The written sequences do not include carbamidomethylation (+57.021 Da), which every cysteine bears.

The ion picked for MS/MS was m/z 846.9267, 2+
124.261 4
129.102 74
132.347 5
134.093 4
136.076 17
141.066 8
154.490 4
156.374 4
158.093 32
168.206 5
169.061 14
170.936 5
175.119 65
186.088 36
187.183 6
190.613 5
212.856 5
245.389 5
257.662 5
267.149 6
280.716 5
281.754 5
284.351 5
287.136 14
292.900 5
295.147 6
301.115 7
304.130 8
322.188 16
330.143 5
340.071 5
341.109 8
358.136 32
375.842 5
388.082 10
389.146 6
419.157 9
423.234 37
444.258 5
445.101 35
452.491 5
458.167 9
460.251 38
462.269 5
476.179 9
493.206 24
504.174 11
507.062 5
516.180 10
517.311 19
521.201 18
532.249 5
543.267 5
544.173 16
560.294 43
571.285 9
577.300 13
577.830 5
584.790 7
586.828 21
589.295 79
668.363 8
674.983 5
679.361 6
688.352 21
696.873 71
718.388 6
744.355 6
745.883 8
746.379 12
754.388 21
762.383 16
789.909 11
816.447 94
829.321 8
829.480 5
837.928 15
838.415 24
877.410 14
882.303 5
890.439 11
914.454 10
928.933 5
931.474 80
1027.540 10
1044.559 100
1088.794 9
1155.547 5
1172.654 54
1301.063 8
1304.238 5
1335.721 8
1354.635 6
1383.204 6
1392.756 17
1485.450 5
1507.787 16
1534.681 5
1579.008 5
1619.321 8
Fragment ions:
y_1: 175.12
y_2: 322.19
y_3: 423.23
y_4: 560.29
y_5: 688.35
y_6: 816.45
y_7: 931.47
y_8: 1044.56
y_9: 1172.65
y_9++: 586.83
y_10: 1335.72
y_10++: 668.36
y_11: 1392.76
y_11++: 696.87
y_12++: 754.39
y_13++: 789.91
b_2: 186.09
b_3: 301.12
b_4: 358.14
b_5: 521.20
b_7: 762.38
b_8: 877.41
y_4-NH3: 543.27
y_7-NH3: 914.45
y_8-NH3: 1027.54
y_9-H2O++: 577.83
y_12-NH3++: 745.88
b_2-NH3: 169.06
b_4-NH3: 341.11
b_5-NH3: 504.17
b_12-NH3: 1354.64
a_2: 158.09
a_4: 330.14
a_5: 493.21
precursor-H2O++: 837.93
precursor-NH3++: 838.42
GYKL internal: 462.27
imm(Y): 136.08
y_12-NH3++ M+1: 746.38
Best hit: NADGYKLDKQHTFR
ID confidence: 99%
Calculated monoisotopic mass: 1691.8380 Da; Precursor error: +0.5 ppm; Explained intensity: 62%; Source protein: Eukaryotic translation initiation factor 3 subunit B (EIF3B, P55884); Residues: 249-262; Protein's organism: Homo sapiens; Order not fixed by the main ion series: none

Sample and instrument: The sample comes from Homo sapiens. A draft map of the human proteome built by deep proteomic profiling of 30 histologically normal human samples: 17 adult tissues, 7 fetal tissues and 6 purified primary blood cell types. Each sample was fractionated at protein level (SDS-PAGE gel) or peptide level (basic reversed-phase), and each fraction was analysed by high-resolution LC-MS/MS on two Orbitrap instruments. Conditions of this sample: clinical group: histologically normal; time: fetal; material: ovary; extract: basic reversed-phase peptide fractionation; method: basic reversed-phase fractionation, LTQ Orbitrap Elite; fraction: 14. Proteins were subjected to digestion with trypsin. Fragment ions were generated by HCD.